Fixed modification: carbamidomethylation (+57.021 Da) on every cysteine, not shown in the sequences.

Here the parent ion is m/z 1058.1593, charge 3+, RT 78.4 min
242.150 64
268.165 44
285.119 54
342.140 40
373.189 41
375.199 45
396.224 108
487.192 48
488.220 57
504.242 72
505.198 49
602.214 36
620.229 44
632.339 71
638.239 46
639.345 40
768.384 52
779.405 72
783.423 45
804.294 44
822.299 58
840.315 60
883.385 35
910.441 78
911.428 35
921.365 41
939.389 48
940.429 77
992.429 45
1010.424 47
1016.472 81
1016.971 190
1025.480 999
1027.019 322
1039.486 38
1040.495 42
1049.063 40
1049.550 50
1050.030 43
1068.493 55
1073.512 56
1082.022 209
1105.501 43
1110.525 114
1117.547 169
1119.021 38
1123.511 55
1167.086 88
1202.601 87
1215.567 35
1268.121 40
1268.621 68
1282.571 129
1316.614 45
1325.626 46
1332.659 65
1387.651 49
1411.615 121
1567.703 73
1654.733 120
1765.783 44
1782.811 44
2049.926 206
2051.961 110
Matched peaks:
* 375.199 = y3 +NNK
* 504.242 = y4 +E
* 632.339 = y5 +K
* 779.405 = y6 +F
* 910.441 = y7 +M
* 1039.486 = y8 +E
* 1110.525 = y9 +A
* 1282.571 = y11 +GD
* 1411.615 = y12 +E
* 1567.703 = y14 +GV
* 1654.733 = y15 +S
* 1782.811 = y16 +Q
* 1025.480 = y19^2 +PGL
* 1082.022 = y20^2 +L
* 1117.547 = y21^2 +A
* 1167.086 = y22^2 +V
* 1202.601 = y23^2 +A
* 1268.121 = y24^2 +M
* 1325.626 = y25^2 +D
* 638.239 = b7
* 840.315 = b9 +MA
* 939.389 = b10 +V
* 1010.424 = b11 +A
* 1123.511 = b12 +L
* 1765.783 = y16-17
* 883.385 = y16-17^2
* 1016.472 = y19-18^2
* 1016.971 = y19-17^2
* 1073.512 = y20-17^2
* 1316.614 = y25-18^2
* 285.119 = b4-18
* 342.140 = b5-18
* 505.198 = b6-18
* 620.229 = b7-18
* 822.299 = b9-18
* 921.365 = b10-18
* 1105.501 = b12-18
* 242.150 = int LQ
* 268.165 = int LPG
* 373.189 = int MAVA
* 396.224 = int PGLQ
* 1040.495 = y8+i
* 1268.621 = y24^2+i
Ranked matches: {"GGSTGYDMAVALPGLQSGVEGDAEMFKENNK": 0.99}
PTMs: none
Monoisotopic mass: 3171.4489 Da
Matched intensity: 73%
Cleavages seen: 19 of 30
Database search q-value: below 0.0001
Protein: Manganese stabilising protein (PsbO, D8LG03)
Organism: Ectocarpus siliculosus
Measured neutral mass: 3171.456 Da

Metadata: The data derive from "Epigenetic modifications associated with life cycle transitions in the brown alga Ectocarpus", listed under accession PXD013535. The specimen is from Ectocarpus siliculosus. Recorded for this sample: strain: Ec32; material: histones from isolated nuclei; extract: acid-extracted histones, SDS-PAGE gel band, protease digest. Protease used: trypsin. Fragmentation by HCD; spectra measured on Q Exactive HF-X.